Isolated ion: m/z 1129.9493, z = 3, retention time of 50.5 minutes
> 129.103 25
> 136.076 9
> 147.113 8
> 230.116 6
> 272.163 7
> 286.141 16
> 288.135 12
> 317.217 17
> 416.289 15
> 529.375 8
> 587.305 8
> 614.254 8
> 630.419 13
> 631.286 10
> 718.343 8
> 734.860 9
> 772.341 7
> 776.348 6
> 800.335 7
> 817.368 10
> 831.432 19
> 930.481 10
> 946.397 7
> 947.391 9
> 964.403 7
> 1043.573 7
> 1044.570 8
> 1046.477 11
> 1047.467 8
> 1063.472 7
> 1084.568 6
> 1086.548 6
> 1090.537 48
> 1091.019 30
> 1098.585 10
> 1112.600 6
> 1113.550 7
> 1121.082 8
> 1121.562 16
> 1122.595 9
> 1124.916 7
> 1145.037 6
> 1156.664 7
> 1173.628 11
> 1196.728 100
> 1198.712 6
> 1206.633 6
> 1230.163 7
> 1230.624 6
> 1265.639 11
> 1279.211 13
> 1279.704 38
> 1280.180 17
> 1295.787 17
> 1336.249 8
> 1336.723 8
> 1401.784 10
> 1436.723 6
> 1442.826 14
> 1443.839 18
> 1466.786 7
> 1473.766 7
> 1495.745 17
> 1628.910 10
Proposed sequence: SEKLEMIPEKGIFMDEILKILNENEIAIK, 0.90
Modifications: none; Elemental formula: C152H255N35O47S2; Mass error: +5.3 ppm; Backbone bonds with an ion: 7 of 28; Protein: Uncharacterized protein (MMP0549, Q6LZS5); Position in protein: 134-162; Measured neutral mass: 3386.826 Da; Residues the ladder does not order: S1-E5, P8-K19, N22-I28
Labelled peaks: y1 (147.113), y8 (930.481), y9 (1043.573), y10 (1156.664), y22^2 (1279.211), b5 (587.305), b6 (718.343), b7 (831.432), y1-H2O (129.103), y9+i (1044.570), y22^2+i (1279.704)
Probably co-isolated: TWTQNWM(+15.99)VPENLITIVGLK (2+, m/z 1130.10): b2 (288.135), y3 (317.217), y4 (416.289), y5 (529.375), y6 (630.419), b5 (631.286), b6 (817.368), b7 (964.403), b8 (1063.472), y11 (1196.728), y13 (1442.826), y14 (1628.910)

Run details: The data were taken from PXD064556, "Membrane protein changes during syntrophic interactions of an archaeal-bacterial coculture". The study covers Nitratidesulfovibrio vulgaris str. Hildenborough and Methanococcus maripaludis S2. Conditions of this sample: treatment: monoculture; material: whole cells; medium: CCMA medium, anaerobic, 37 °C; time: stationary phase. The digesting enzyme was trypsin. Acquired on Orbitrap Exploris 480 with HCD.